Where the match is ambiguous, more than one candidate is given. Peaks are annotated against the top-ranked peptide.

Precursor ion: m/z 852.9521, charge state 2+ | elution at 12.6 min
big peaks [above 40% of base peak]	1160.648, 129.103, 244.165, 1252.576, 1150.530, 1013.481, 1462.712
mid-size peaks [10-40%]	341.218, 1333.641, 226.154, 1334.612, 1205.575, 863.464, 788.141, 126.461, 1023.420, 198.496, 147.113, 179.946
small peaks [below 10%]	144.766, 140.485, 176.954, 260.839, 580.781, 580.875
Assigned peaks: 147.113 (y1 +K), 244.165 (y2 +P), 1013.481 (y9), 1150.530 (y10 +H), 341.218 (b3 +VLQ), 863.464 (b8), 1333.641 (b12), 129.103 (y1-H2O), 226.154 (y2-H2O)
Matches:
  VLQITHGNPDEEKPK (prob. 0.99)
Modifications: none
Elemental formula: C74H121N21O25
Calculated mass: 1703.8842 Da
Mass error: +3.2 ppm
Bond coverage: 7 of 14
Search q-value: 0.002
Observed mass: 1703.890 Da

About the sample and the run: Derived from Sordaria macrospora. Conditions of this sample: strain: R19027 (wild type); genotype: wild type; genome: PRJNA391581; material: mycelium; time: 7 days; medium: BMM liquid medium; method: trypsin digestion, pH 8. Digestion protease: trypsin.